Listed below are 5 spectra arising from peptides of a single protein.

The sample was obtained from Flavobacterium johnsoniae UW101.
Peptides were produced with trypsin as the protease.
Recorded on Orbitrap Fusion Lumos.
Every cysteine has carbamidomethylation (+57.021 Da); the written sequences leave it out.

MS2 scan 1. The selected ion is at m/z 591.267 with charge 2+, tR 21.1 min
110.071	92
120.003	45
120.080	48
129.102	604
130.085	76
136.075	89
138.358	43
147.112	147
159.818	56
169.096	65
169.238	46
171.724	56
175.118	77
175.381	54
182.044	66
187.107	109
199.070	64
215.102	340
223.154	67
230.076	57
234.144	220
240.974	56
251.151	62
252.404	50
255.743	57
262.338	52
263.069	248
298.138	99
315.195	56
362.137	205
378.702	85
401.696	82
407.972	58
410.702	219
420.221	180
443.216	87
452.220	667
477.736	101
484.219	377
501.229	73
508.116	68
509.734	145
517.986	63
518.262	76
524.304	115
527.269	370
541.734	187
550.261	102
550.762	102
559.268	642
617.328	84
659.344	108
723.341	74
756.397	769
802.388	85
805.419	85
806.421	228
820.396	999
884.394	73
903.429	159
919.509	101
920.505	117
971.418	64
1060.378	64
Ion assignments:
129.102: y1-18
130.085: y1-17
147.112: y1
187.107: a2
215.102: b2
234.144: y2
298.138: b3-64
362.137: b3
378.702: y7-64(2+)
401.696: y7-18(2+)
410.702: y7(2+)
452.220: y8-64(2+)
484.219: y8(2+)
509.734: y9-64(2+)
541.734: y9(2+)
559.268: parent-64(2+)
659.344: y6-64
723.341: y6
756.397: y7-64
802.388: y7-18
820.396: y7
884.394: b8-64
903.429: y8-64
971.418: b9-64
Peptide call: VDM(+15.99)PGM(+15.99)RESK
Est. probability: 99%
Competing matches: none

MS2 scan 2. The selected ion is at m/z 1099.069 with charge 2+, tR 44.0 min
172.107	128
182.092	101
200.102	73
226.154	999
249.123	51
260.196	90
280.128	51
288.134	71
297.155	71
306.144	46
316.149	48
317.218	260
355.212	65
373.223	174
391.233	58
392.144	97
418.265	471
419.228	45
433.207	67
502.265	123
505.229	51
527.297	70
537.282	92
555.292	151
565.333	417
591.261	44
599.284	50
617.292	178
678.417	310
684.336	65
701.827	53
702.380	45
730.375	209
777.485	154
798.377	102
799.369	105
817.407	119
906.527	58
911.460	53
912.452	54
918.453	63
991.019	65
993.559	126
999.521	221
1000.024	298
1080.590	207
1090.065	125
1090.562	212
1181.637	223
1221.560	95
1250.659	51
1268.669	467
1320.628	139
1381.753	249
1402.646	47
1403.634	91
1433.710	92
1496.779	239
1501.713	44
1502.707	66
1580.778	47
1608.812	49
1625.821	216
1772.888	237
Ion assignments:
172.107: a2
182.092: b2-18
200.102: b2
226.154: internal-PK
249.123: internal-FT
260.196: y2
280.128: b3-17
288.134: internal-FTG-18
297.155: b3
306.144: internal-FTG
316.149: internal-DLS
317.218: y3
373.223: internal-PKF
392.144: internal-FED
418.265: y4
419.228: internal-LFTG
502.265: internal-PKFE
505.229: internal-FEDL
555.292: b5-17
565.333: y5
617.292: internal-PKFED
678.417: y6
684.336: b6-17
701.827: b13-18(2+)
730.375: internal-PKFEDL
777.485: y7
798.377: b7-18
906.527: y8
911.460: b8-18
912.452: b8-17
993.559: y9
999.521: y18(2+)
1000.024: y18(2+) M+1
1080.590: y10
1090.065: parent-18(2+)
1090.562: parent-17(2+)
1181.637: y11
1250.659: y12-18
1268.669: y12
1381.753: y13
1402.646: b13-18
1403.634: b13-17
1496.779: y14
1501.713: b14-18
1502.707: b14-17
1625.821: y15
1772.888: y16
Peptide call: QAPKFEDLSTSSEVLFTGIK
Est. probability: 99%
Competing matches: none

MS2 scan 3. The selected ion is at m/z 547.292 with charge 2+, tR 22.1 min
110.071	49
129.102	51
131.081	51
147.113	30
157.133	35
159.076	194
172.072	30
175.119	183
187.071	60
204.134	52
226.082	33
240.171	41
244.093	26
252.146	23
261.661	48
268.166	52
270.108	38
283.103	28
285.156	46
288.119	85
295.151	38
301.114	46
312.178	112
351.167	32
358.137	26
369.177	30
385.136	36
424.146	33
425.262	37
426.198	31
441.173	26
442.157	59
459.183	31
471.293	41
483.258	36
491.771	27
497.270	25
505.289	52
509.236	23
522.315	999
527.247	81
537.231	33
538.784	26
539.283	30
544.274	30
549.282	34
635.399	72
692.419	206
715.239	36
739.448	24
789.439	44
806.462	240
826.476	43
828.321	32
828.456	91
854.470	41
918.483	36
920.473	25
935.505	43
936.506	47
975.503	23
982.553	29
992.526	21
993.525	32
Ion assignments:
110.071: immonium H
131.081: a2
159.076: b2
172.072: internal-NG
175.119: y1
187.071: internal-GE
226.082: internal-EN-18
244.093: internal-EN
268.166: internal-GLP
270.108: b3-18
283.103: internal-GEN-18
285.156: internal-NGL
288.119: b3
295.151: y2-17
301.114: internal-GEN
312.178: y2
358.137: internal-GENG
385.136: b4-17
425.262: y3
441.173: b5-18
442.157: b5-17
459.183: b5
505.289: y4-17
522.315: y4
635.399: y5
692.419: y6
789.439: y7-17
806.462: y7
918.483: y8-17
935.505: y8
936.506: y8 M+1
975.503: y9-17
992.526: y9
Peptide call: TGENGLPIHR
Est. probability: 99%
Competing matches: none

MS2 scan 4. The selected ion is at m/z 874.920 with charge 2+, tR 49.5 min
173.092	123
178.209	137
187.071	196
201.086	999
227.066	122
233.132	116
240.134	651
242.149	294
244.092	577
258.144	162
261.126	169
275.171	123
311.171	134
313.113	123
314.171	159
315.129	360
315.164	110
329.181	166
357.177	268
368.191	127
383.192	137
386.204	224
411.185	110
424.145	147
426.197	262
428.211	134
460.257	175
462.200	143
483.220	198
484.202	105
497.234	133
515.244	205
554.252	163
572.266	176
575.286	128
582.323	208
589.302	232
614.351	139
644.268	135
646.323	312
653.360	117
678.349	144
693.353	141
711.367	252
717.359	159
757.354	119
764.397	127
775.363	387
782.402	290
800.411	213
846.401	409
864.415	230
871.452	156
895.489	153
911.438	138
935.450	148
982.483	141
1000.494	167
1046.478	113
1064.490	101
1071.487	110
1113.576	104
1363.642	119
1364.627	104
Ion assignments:
201.086: y2-18
240.134: b3-18
258.144: b3
311.171: internal-SIQ-18
314.171: internal-AIE
315.129: internal-QDA
315.164: internal-GEK
329.181: internal-SIQ
357.177: internal-IQD
368.191: b4-18
386.204: b4
428.211: internal-IQDA
460.257: internal-KM(+15.99)LA
462.200: internal-GEKM(+15.99)
483.220: b5-18
484.202: b5-17
554.252: b6-18
572.266: b6
589.302: y11(2+)
614.351: y6-64
678.349: y6
757.354: b15-17(2+)
800.411: y8-64
846.401: y16(2+)
864.415: y8
871.452: y9-64
935.450: y9
1000.494: y10-64
1046.478: y10-18
1064.490: y10
1071.487: b11
1113.576: y11-64
1363.642: y13
Peptide call: GSIQDAIEAGEKM(+15.99)LAEA
Est. probability: 99%
Competing matches: none

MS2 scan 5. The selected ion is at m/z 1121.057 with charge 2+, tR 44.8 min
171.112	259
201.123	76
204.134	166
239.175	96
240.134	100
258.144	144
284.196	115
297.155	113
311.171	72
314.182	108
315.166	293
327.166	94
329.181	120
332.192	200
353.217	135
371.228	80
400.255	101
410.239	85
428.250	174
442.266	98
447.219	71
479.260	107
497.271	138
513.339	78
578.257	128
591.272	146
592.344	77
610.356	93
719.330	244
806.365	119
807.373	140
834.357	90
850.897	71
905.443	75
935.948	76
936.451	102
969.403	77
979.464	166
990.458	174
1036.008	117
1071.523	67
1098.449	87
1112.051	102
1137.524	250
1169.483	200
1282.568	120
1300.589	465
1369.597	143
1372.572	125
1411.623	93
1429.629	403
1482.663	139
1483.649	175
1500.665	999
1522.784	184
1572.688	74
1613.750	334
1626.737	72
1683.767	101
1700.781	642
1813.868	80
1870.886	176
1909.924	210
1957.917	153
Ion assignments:
171.112: b2
201.123: internal-LS
204.134: y2
240.134: internal-LSG-18
258.144: internal-LSG
284.196: b3
314.182: y3-18
315.166: y3-17
329.181: internal-ALSG
332.192: y3
353.217: b4-18
371.228: b4
400.255: a5
410.239: b5-18
428.250: b5
447.219: y4
591.272: y6
610.356: b7-18
719.330: y8
807.373: y15(2+)
834.357: y9
850.897: y16(2+)
935.948: y18(2+)
936.451: y18(2+) M+1
979.464: y19(2+)
990.458: y10
1036.008: y20(2+)
1071.523: y21(2+)
1112.051: parent-18(2+)
1137.524: y11
1282.568: y12-18
1300.589: y12
1411.623: y13-18
1429.629: y13
1482.663: y14-18
1483.649: y14-17
1500.665: y14
1522.784: b14
1613.750: y15
1683.767: y16-17
1700.781: y16
1813.868: y17
1870.886: y18
1909.924: b19
1957.917: y19
Peptide call: VALSGLSIAEYFRDGAGSDQGK
Est. probability: 99%
Competing matches: none

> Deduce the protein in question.
ATP synthase subunit beta (atpD, A5FLS1).

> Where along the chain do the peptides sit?
TGENGLPIHR (110-119), QAPKFEDLSTSSEVLFTGIK (120-139), VDMPGMRESK (227-236), VALSGLSIAEYFRDGAGSDQGK (254-275), GSIQDAIEAGEKMLAEA (487-503).

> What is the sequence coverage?
The protein has 503 residues and they cover 79 of them (16%).